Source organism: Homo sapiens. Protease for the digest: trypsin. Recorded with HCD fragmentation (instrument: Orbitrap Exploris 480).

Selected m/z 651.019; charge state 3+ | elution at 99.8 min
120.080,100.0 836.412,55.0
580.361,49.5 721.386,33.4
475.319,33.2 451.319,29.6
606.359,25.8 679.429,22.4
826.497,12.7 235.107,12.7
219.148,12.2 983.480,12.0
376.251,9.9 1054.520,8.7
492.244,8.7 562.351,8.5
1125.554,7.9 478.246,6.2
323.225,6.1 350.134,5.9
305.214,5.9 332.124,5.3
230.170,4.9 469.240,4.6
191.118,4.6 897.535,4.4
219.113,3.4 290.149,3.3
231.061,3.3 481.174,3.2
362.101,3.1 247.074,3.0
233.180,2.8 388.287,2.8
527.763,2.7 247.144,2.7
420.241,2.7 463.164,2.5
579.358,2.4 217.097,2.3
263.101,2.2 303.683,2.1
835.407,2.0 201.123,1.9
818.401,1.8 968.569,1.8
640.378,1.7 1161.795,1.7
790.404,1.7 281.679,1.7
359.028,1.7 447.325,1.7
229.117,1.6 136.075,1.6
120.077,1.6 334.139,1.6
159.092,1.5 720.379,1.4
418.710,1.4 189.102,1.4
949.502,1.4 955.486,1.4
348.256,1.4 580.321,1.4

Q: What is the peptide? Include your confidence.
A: (+304.21)-AVMDDFAAFVEK(+304.21) 99%

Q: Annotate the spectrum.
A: 451.319 (y1 +K(+304.21)), 580.361 (y2 +E), 679.429 (y3 +V), 826.497 (y4 +F), 897.535 (y5 +A), 968.569 (y6 +A), 376.251 (b1 +(+304.21)-A), 475.319 (b2 +V), 606.359 (b3 +M), 721.386 (b4 +D), 836.412 (b5 +D), 983.480 (b6 +F), 1054.520 (b7 +A), 1125.554 (b8 +A), 562.351 (y2-H2O), 281.679 (y2-H2O(2+)), 818.401 (b5-H2O), 348.256 (a1), 447.325 (a2), 955.486 (a6), 191.118 (internal FA-CO), 201.123 (internal VE-CO), 219.113 (internal FA), 219.148 (internal FV-CO), 229.117 (internal VE), 231.061 (internal DD), 235.107 (internal DF-CO), 247.074 (internal MD), 247.144 (internal FV), 263.101 (internal DF), 290.149 (internal FAA), 334.139 (internal DFA), 362.101 (internal MDD), 120.080 (F immonium), 305.214 (intact tag)

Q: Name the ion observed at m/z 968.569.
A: The m/z 968.569 peak is y6, meaning the last 6 residues (AAFVEK), charge 1+.